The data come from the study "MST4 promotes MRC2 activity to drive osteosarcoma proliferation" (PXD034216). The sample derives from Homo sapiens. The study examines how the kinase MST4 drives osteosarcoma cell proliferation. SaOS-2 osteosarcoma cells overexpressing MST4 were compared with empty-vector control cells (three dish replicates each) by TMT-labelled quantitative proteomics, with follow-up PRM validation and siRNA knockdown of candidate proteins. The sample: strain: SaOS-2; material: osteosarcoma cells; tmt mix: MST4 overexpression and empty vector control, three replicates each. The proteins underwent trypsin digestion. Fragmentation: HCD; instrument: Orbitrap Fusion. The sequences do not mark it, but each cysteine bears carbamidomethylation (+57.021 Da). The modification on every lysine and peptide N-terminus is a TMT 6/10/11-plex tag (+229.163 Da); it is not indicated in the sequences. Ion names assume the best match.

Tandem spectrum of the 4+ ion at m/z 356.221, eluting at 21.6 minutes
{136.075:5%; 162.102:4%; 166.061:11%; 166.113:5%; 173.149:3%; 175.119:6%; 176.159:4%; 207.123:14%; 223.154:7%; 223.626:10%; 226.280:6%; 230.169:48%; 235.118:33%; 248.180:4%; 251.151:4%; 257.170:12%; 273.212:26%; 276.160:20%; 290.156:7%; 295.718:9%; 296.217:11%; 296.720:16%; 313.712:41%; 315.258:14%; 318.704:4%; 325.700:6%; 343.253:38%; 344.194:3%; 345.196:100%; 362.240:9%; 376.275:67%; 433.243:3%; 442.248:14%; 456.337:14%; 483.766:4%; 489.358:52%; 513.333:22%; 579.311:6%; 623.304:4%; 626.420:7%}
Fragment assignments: y1 +K 376.275, y2 +H 513.333, y2^2+ 257.170, y3^2+ +H 325.700, y4^3+ +T 251.151, y5^2+ +N 433.243, y6^2+ +T 483.766, b1 +L 343.253, b2 +L 456.337, a1 315.258, cleaved tag 230.169
Sequence: LLTNTHHK
Estimated probability: 99%
Modified residues: only the fixed ones; Monoisotopic mass: 1420.8556 Da; Share of listed intensity explained: 34%; Bonds covered: 7 of 7; Source protein: Putative ATP-dependent RNA helicase DHX57 (DHX57, Q6P158); Location: 424-431; Observed mass: 1420.855 Da